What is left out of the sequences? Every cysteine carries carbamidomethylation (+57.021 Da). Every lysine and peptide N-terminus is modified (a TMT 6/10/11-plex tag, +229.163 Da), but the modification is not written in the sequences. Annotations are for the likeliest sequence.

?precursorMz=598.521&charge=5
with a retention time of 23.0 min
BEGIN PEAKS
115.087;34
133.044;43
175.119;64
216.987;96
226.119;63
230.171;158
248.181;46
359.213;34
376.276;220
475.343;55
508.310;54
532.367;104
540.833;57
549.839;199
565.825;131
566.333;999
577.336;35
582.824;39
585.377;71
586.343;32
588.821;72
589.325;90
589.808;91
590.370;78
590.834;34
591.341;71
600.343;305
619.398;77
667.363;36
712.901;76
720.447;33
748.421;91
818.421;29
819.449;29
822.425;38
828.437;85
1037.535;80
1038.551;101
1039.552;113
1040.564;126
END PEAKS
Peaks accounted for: 133.044 = immonium C(cam), 230.171 = cleaved tag, 376.276 = y1, 475.343 = y2, 532.367 = y3, 591.341 = b8-H2O++, 600.343 = b8++, 619.398 = y4, 667.363 = y12++, 712.901 = b10++, 720.447 = y5, 748.421 = b11++, 828.437 = b12++
Assignment: KGEQGGPSPQACPSTAGEATSGVK (confidence 0.90)
Mods: only the fixed ones; Formula: C117[13C]12H213N32[15N]3O43S; Explained intensity: 32%; Source protein: Translation initiation factor eIF2B subunit delta (Eif2b4, Q63186); Precursor neutral mass: 2987.569 Da; Residues the ladder does not order: K1-S8, P9-Q10, P13-A19

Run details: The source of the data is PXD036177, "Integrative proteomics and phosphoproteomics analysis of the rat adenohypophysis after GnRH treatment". The sample derives from Rattus norvegicus. Peptides were generated by digestion with trypsin. For these measurements the instrument was Q Exactive HF and fragmentation was done by HCD.